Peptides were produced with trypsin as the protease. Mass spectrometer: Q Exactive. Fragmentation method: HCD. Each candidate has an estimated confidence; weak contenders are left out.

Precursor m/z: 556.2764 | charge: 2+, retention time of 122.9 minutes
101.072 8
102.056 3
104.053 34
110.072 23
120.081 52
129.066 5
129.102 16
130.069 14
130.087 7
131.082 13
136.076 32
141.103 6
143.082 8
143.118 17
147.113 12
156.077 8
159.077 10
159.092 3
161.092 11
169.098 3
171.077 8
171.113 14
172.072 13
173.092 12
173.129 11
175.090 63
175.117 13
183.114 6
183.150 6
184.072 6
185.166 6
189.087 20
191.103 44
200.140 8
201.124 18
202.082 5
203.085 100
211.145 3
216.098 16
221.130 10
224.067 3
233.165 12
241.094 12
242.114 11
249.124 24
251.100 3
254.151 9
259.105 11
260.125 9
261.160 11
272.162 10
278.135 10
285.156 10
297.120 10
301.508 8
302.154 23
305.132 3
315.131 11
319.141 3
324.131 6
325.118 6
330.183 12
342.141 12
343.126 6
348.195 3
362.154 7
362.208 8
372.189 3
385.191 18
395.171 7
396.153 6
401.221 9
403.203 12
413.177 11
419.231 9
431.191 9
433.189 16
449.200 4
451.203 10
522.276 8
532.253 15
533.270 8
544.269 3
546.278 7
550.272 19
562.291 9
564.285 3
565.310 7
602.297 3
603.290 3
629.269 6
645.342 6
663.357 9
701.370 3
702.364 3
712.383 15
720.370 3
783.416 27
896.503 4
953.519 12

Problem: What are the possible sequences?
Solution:
- MAVTFIGNSTA (prob. 99%)

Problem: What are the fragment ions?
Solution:
203.085	b2
175.090	a2
120.081	immonium F
191.103	y2
104.053	immonium M
302.154	b3
550.272	b5
385.191	b4-H2O
532.253	b5-H2O
241.094	internal GNS-H2O
330.183	internal VTF-H2O
173.092	y2-H2O
403.203	b4
259.105	internal GNS
278.135	y3
272.162	internal AVT
285.156	internal IGN
663.357	b6
419.231	internal AVTF
431.191	y5-H2O
260.125	y3-H2O
254.151	internal AVT-H2O
562.291	y6
522.276	a5
362.208	internal TFI
645.342	b6-H2O
449.200	y5
544.269	y6-H2O
702.364	b7-H2O
720.370	b7
372.189	internal IGNS
348.195	internal VTF

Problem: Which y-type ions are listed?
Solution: y2, y3, y5 and y6.